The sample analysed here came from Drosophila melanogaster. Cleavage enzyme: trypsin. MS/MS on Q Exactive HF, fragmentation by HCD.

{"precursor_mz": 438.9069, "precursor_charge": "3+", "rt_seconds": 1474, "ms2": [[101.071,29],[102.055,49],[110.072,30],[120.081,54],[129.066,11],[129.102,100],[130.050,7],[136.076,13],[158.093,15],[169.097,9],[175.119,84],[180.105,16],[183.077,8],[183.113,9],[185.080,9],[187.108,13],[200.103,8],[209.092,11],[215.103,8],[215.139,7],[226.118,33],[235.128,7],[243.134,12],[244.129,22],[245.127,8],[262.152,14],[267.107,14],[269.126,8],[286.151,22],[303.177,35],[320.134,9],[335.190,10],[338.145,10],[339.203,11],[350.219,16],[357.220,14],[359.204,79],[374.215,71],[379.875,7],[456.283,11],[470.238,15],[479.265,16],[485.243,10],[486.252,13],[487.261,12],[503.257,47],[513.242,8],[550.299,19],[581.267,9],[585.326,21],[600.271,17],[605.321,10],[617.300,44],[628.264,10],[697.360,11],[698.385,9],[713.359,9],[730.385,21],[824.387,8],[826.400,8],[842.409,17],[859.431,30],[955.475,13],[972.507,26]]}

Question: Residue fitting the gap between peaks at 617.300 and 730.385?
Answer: Difference 113.085, in line with leucine or isoleucine (L/I) (residue mass 113.084).

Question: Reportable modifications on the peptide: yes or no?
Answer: No, none to report.

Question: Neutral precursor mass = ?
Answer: That works out to 1313.699 Da: (m/z − 1.00728) × 3.

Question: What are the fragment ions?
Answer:
  175.119 y1
  303.177 y2
  374.215 y3
  503.257 y4
  617.300 y5
  730.385 y6
  859.431 y7
  972.507 y8
  215.103 b2
  456.283 b4
  585.326 b5
  158.093 y1-NH3
  286.151 y2-NH3
  485.243 y4-H2O
  600.271 y5-NH3
  713.359 y6-NH3
  187.108 a2
  101.071 imm Q
  102.055 imm E

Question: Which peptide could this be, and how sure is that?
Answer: {"VDKLELNEAQR": 0.99}

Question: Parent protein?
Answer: Clathrin heavy chain (Chc, P29742), residues 1611 to 1621.

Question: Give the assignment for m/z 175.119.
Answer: m/z 175.119 corresponds to y1, i.e. the last residue (R), charge 1+.

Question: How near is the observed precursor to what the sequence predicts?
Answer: The error is +3.8 ppm, given a calculated m/z of 438.9053.